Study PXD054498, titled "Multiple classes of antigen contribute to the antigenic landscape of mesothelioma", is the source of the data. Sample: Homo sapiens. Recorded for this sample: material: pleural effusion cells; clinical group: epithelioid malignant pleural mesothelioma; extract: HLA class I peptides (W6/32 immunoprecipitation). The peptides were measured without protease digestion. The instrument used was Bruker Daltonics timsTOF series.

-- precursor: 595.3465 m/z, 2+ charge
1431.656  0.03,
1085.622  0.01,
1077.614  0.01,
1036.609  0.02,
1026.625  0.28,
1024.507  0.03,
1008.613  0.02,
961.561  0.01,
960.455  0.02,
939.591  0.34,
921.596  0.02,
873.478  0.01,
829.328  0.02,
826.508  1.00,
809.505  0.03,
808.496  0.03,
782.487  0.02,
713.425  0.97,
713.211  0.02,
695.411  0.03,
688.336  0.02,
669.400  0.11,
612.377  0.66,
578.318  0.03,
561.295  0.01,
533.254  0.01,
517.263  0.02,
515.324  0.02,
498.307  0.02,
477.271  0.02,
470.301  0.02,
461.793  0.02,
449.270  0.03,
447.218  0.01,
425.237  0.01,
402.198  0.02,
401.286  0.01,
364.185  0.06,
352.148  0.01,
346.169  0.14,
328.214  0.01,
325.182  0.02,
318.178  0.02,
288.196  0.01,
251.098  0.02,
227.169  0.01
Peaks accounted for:
  288.20 y2
  401.29 y3
  515.32 y4
  612.38 y5
  713.43 y6
  826.51 y7
  939.59 y8
  470.30 y8²⁺
  1026.63 y9
  251.10 b2
  364.19 b3
  477.27 b4
  578.32 b5
  498.31 y4-NH3
  695.41 y6-H2O
  808.50 y7-H2O
  921.60 y8-H2O
  461.79 y8-NH3²⁺
  1008.61 y9-H2O
  346.17 b3-H2O
  449.27 a4
  227.17 int II
  325.18 int PNI
Leading candidate: YSIITPNILR
Probability correct: 99%
Also possible: none
Calculated monoisotopic mass: 1188.6867 Da | Cleavages seen: 8 of 9 | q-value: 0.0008 | From protein: Complement C3 (C3, P01024) | Measured neutral mass: 1188.678 Da | Residues whose order the peaks leave open: L9-R10